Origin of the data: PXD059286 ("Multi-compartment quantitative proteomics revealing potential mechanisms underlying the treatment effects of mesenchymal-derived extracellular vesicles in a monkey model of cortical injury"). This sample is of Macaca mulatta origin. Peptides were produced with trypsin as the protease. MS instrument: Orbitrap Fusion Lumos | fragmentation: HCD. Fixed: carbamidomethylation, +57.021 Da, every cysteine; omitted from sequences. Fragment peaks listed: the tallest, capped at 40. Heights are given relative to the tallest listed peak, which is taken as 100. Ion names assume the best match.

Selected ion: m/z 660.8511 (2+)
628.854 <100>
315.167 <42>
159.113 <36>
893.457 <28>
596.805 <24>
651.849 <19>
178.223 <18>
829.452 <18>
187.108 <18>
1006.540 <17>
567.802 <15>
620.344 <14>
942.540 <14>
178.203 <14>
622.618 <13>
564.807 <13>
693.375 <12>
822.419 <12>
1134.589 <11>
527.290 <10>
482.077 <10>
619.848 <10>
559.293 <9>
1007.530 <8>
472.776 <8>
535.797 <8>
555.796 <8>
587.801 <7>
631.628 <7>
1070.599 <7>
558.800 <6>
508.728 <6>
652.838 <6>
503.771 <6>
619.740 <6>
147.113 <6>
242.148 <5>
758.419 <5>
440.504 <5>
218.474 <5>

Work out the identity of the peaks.
y1 = 147.113, y5 = 693.375, y6 = 822.419, y7 = 893.457, y8 = 1006.540, y8²⁺ = 503.771, y9 = 1134.589, y9²⁺ = 567.802, b2 = 187.108, b3 = 315.167, b10²⁺ = 587.801, y6-CH4SO = 758.419, y7-CH4SO = 829.452, y8-CH4SO = 942.540, y9-CH4SO = 1070.599, y9-H2O²⁺ = 558.800, y9-NH3²⁺ = 559.293, a2 = 159.113, parent-CH4SO²⁺ = 628.854, parent-H2O²⁺ = 651.849

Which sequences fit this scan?
SVQLAEKRM(+15.99)DK
Confidence in the match: very strong, 99%
Alternative assignments: none in contention

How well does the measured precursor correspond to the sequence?
theoretical_mz=660.8506; error=+0.7 ppm.

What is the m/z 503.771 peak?
It is y8²⁺ at m/z 503.771: the last 8 residues (LAEKRMDK), charge 2+.

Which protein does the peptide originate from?
Complement C3 (C3, H9EXI6), residues 672 to 682 (other genes whose proteins hold it: 1).